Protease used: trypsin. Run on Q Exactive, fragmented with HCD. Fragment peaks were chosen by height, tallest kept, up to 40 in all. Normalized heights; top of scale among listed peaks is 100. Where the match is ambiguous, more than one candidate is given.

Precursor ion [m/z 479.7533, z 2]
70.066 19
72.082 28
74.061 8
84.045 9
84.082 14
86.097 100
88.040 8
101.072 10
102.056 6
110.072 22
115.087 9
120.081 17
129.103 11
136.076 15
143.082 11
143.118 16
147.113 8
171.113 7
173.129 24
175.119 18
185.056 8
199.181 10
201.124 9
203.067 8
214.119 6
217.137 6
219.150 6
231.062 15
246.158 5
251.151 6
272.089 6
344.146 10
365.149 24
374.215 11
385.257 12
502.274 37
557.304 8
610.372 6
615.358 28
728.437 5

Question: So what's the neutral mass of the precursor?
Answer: Using (m/z − 1.00728) × 2, the mass is 957.492 Da.

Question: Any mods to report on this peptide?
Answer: No modifications to list.

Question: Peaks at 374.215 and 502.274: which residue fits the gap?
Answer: Delta = 128.059; match: glutamine (Q) (residue mass 128.059).

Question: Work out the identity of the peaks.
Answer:
- y1, 175.12
- y2, 246.16
- y3, 374.22
- y4, 502.27
- y5, 615.36
- y6, 728.44
- b2, 231.06
- b3, 344.15
- a1, 88.04
- a2, 203.07
- imm(Q-NH3), 84.05
- imm(L/I), 86.10
- imm(Q), 101.07

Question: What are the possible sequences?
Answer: DDLLQQAR
Estimated confidence: 0.99

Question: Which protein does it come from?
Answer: E3 ubiquitin-protein ligase AMFR (Amfr, Q9R049), residues 587 to 594.

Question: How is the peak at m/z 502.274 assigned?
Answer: At m/z 502.274 the ion is y4, which denotes the last 4 residues (QQAR), charge 1+.

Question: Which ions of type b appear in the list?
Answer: b2 and b3.

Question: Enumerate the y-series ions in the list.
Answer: y1, y2, y3, y4, y5 and y6.